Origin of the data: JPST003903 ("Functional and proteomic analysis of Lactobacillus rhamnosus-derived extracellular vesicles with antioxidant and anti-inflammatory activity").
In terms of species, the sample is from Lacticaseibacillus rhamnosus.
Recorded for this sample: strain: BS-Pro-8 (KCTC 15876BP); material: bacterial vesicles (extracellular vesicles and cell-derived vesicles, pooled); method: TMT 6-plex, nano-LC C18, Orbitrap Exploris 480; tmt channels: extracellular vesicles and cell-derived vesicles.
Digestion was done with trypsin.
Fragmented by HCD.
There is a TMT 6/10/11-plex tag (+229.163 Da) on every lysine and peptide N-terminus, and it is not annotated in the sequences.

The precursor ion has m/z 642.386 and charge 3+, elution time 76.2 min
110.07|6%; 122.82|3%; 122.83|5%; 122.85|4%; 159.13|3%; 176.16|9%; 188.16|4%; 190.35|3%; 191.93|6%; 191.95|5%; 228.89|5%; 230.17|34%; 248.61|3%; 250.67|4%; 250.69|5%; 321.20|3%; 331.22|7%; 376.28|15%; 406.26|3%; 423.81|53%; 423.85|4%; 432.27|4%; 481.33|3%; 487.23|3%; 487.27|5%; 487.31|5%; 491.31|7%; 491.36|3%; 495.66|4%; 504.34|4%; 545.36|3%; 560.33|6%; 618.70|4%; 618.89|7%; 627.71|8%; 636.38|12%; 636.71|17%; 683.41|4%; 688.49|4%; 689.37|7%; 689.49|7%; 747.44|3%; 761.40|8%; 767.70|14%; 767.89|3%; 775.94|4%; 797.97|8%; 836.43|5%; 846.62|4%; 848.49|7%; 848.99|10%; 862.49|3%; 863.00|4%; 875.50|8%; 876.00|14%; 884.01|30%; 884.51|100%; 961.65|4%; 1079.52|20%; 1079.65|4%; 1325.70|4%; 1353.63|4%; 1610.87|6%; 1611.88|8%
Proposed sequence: TTQEFQDLKK
Match probability: 99%
Share of listed intensity explained: 38%
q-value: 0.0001
Organism: Lacticaseibacillus rhamnosus
Observed mass: 1924.136 Da
Residues the ladder does not order: L8-K9
Peak identities:
- 376.28: y1 +K
- 846.62: y3 +LK
- 423.81: y3(2+)
- 961.65: y4 +D
- 481.33: y4(2+)
- 545.36: y5(2+) +Q
- 618.89: y6(2+) +F
- 683.41: y7(2+) +E
- 747.44: y8(2+) +Q
- 797.97: y9(2+) +T
- 331.22: b1 +T
- 432.27: b2 +T
- 560.33: b3 +Q
- 689.37: b4 +E
- 836.43: b5 +F
- 1079.52: b7 +QD
- 636.38: precursor-H2O(3+)
- 636.71: precursor-NH3(3+)
- 230.17: intact tag